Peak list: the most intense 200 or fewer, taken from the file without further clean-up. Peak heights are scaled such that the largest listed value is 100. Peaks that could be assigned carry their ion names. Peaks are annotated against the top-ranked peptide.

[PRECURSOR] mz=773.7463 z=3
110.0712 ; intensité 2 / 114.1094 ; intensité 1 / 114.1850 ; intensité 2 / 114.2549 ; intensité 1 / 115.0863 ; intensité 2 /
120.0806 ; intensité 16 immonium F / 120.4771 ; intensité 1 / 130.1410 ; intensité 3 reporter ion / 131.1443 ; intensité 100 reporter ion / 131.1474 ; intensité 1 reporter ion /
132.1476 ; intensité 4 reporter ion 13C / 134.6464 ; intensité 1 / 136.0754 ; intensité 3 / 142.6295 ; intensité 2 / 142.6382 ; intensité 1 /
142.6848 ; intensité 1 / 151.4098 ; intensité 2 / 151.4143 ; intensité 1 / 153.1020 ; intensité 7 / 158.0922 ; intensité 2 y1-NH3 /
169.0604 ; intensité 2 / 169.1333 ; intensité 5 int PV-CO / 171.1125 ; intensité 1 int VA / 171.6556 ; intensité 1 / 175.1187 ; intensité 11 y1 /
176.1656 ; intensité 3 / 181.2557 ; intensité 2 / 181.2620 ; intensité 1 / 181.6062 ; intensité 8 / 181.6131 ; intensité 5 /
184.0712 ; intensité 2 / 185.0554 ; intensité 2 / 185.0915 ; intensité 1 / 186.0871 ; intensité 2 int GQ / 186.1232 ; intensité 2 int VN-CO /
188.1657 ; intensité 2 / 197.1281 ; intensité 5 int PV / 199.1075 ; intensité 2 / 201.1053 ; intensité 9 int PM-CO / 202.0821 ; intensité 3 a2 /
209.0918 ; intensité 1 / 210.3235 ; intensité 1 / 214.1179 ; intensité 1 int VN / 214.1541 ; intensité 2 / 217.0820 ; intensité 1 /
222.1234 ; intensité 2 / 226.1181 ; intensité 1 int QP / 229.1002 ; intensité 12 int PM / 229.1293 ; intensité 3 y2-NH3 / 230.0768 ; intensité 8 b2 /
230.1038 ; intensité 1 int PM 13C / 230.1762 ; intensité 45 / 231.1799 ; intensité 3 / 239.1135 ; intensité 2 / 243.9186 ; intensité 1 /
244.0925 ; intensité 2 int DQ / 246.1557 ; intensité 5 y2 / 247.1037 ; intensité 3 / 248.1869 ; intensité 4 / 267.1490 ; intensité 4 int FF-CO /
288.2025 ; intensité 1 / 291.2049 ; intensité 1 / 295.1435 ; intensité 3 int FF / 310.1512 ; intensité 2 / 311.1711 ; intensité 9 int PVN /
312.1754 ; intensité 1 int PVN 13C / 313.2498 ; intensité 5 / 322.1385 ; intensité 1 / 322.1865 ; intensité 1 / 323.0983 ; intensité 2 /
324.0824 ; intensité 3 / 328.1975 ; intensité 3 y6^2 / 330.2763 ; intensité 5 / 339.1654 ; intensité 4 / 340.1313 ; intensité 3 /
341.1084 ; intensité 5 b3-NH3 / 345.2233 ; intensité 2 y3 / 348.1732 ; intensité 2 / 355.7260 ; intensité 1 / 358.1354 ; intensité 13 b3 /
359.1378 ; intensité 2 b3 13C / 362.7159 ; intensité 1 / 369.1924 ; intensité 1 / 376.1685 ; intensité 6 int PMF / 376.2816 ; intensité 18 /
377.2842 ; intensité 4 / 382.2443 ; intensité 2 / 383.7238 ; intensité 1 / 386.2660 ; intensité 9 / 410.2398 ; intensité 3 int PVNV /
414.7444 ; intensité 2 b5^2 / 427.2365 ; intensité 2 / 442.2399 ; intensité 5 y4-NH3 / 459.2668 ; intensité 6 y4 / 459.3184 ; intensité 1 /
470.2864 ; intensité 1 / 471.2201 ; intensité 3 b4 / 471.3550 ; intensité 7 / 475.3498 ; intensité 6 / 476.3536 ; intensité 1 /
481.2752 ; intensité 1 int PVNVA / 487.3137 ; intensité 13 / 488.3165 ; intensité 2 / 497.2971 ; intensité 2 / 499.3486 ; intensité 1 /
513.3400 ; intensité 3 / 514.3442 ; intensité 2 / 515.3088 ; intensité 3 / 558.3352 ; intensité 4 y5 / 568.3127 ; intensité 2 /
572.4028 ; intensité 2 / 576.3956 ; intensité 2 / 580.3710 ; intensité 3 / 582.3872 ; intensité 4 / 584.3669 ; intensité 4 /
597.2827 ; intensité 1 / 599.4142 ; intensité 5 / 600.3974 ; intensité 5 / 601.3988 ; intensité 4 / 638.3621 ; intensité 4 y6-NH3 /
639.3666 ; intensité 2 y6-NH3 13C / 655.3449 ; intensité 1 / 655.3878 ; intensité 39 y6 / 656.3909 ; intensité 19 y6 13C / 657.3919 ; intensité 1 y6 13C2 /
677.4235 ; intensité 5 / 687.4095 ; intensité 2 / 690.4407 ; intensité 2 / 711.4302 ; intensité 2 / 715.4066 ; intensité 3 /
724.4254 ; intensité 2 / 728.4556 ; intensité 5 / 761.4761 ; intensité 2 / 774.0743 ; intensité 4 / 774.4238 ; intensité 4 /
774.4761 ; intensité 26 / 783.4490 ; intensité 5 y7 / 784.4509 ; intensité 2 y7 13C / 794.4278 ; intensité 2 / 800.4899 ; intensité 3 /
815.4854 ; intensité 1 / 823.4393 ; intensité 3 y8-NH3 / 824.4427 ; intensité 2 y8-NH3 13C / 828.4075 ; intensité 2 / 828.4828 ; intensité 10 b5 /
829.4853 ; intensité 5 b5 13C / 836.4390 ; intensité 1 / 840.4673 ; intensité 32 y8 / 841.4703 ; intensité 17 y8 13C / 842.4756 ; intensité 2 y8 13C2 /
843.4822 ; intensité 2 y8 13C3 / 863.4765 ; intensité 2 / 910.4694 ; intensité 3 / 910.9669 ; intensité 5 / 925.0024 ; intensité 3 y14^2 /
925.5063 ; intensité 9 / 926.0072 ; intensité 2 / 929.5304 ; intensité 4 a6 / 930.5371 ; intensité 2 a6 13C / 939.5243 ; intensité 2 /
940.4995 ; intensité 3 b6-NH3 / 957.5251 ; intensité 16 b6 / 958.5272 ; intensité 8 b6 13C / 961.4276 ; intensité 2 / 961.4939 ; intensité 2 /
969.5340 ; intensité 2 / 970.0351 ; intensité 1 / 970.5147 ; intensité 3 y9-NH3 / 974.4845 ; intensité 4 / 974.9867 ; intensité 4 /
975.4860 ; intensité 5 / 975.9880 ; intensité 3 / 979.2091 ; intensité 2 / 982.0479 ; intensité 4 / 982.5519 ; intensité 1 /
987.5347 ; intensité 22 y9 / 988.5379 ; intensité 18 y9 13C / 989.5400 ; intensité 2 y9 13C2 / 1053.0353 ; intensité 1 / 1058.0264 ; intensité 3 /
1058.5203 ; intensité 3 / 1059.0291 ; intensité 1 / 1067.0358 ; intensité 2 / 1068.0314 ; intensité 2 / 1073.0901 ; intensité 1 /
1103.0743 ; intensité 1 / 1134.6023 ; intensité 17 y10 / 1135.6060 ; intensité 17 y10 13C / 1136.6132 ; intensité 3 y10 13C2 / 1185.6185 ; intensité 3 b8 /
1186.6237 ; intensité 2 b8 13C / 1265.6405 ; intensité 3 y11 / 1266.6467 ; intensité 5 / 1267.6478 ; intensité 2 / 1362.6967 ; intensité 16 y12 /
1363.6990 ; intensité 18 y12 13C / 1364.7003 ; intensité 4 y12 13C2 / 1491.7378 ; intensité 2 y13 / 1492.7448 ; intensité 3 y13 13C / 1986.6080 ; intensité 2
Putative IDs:
1. NDQLK(+229.16)EPMFFGQPVNVAR (confidence 99%)
Theoretical neutral mass: 2318.2044 Da
Matched intensity: 59%
Protein: Ribonucleoside-diphosphate reductase 1 subunit beta (nrdB, P69925)
Position in protein: 11-28
Organism: Escherichia coli
Neutral mass: 2318.217 Da
Order not shown by the fragments: N1-D2

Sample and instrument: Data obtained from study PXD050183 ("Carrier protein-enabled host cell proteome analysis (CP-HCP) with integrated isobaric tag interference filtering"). Taxon: Escherichia coli. Conditions of this sample: strain: DH5-alpha; material: cell lysate digest; medium: LB broth. Protease: trypsin. Recorded with HCD fragmentation (instrument: Orbitrap Fusion).